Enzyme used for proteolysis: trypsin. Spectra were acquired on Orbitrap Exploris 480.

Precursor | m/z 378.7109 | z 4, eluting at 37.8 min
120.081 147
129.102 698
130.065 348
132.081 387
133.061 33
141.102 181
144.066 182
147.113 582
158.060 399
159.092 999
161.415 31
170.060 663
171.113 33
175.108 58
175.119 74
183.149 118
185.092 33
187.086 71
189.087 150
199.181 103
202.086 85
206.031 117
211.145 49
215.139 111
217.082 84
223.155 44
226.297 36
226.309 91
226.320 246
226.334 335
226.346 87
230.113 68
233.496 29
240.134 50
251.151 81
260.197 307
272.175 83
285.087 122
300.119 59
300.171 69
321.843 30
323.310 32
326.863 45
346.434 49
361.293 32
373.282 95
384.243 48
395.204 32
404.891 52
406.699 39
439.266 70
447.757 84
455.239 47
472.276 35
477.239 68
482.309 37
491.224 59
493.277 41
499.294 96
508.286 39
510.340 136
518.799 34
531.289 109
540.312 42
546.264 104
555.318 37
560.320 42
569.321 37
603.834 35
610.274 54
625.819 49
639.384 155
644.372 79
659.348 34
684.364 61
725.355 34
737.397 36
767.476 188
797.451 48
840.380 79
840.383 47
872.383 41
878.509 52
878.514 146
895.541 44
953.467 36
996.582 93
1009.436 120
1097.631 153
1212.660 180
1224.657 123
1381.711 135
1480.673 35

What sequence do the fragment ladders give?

Precursor m/z 378.7109, charge 4+, neutral mass 1510.814 Da.

The y series is read from the C-terminus and starts from water plus a proton (19.018):
y1 147.113: +128.095 = K
y2 260.197: +113.084 = L/I
y3 373.282: +113.085 = L/I
y4 510.340: +137.058 = H
y5 639.384: +129.044 = E
y6 767.476: +128.092 = K
y7 895.541: +128.065 = Q
y8 996.582: +101.041 = T
y9 1097.631: +101.049 = T
y10 1212.660: +115.029 = D
Intact peptide (MH+) less the final y ion: 299.16 = a gap, perhaps L/I + W

These singly charged ions give only part of the sequence: {299.16}DTTQKEHLLK. L stands for leucine or isoleucine, which have the same mass.

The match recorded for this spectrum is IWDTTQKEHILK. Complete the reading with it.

IW weighs 299.163, for the gap of 299.16.
Whole peptide: calculated 1510.814 Da, measured 1510.814.

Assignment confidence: 0.98
Peaks accounted for: 147.113 = y1, 260.197 = y2, 373.282 = y3, 510.340 = y4, 639.384 = y5, 767.476 = y6, 384.243 = y6 2+, 895.541 = y7, 996.582 = y8, 1097.631 = y9, 1212.660 = y10, 404.891 = y10 3+, 300.171 = b2, 129.102 = y1-H2O, 878.509 = y7-NH3, 439.266 = y7-H2O 2+, 540.312 = y9-H2O 2+, 1381.711 = y11-NH3, 272.175 = a2, 395.204 = int KEH, 493.277 = int EHIL, 508.286 = int KEHI, 159.092 = immonium W